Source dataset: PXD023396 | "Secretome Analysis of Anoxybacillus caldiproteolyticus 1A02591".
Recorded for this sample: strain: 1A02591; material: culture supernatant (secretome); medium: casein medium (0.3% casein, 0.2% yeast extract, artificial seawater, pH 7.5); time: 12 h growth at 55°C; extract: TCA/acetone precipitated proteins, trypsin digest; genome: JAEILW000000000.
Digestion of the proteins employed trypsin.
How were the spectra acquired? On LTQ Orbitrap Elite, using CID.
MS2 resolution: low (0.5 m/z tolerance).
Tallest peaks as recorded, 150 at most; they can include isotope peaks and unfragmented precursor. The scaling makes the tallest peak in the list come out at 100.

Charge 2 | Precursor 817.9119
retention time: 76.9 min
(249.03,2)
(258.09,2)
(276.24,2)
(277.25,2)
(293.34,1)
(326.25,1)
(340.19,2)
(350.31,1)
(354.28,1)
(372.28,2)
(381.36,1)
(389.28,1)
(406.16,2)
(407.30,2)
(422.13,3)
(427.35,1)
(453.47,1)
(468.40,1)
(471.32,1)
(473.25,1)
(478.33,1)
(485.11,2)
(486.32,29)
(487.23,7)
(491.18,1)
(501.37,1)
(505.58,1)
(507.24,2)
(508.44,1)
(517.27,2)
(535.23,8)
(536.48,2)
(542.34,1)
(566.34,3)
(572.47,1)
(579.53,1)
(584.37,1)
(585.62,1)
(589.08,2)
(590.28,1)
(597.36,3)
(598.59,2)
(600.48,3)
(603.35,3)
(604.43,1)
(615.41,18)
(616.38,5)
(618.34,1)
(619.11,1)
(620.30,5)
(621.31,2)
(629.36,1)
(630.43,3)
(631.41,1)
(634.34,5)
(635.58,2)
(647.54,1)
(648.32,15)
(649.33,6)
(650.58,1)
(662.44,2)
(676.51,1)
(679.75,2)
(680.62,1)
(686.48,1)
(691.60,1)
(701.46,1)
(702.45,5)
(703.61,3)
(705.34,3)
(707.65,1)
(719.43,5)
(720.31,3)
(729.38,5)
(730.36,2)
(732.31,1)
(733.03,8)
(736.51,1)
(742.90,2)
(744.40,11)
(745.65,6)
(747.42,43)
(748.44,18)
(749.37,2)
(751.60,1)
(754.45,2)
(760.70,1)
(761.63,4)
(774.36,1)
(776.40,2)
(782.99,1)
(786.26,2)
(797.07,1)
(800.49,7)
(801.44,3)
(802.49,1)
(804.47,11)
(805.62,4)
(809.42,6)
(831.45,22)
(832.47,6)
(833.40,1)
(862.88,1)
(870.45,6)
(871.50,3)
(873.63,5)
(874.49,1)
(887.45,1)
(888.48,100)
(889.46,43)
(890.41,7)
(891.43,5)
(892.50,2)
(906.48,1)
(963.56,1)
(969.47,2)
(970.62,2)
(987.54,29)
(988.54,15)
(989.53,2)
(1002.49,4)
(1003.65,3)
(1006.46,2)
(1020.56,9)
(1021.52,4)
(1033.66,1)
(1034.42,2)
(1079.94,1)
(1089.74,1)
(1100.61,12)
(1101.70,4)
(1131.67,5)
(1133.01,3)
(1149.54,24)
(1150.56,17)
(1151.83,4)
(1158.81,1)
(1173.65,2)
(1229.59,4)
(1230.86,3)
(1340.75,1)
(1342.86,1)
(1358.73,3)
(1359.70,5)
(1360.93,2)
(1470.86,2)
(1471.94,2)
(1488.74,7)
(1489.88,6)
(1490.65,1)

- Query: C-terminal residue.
  Lysine (K).

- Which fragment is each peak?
  y4+ at 486.32, y5+ +E at 615.41, y6+ +E at 744.40, y7+ +S at 831.45, y8+ +G at 888.48, y9+ +V at 987.54, y10+ +L at 1100.61, y12+ +EE at 1358.73, b4+ at 535.23, b5+ +L at 648.32, b6+ +V at 747.42, b7+ +G at 804.47, b8+ +S at 891.43, b9+ +E at 1020.56, b10+ +E at 1149.54, b12+ +PL at 1359.70, b13+ +E at 1488.74, y5-H2O+ at 597.36, y8-H2O+ at 870.45, y9-H2O+ at 969.47, b5-H2O+ at 630.43, b6-H2O+ at 729.38, b9-H2O+ at 1002.49, b10-H2O+ at 1131.67, a5+ at 620.30, a6+ at 719.43, y4+ isotope at 487.23, y5+ isotope at 616.38, b5-H2O+ isotope at 631.41, b5+ isotope at 649.33, b6+ isotope at 748.44, b7+ isotope at 805.62, y7+ isotope at 832.47, y8+ isotope at 889.46, b8+ isotope at 892.50, y9+ isotope at 988.54, b9-H2O+ isotope at 1003.65, b9+ isotope at 1021.52, y10+ isotope at 1101.70, b10+ isotope at 1150.56, b13+ isotope at 1489.88

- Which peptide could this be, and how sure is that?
  LYEELVGSEEPLEK (confidence 99%)

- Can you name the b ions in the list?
  b4, b5, b6, b7, b8, b9, b10, b12 and b13.

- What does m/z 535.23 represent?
  mz=535.23; ion=b4+; description=the first 4 residues (LYEE), charge 1+

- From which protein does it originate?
  Nucleotidyltransferase-like domain-containing protein (HNR31_003364, A0A7W0BZ98), residues 189 to 202.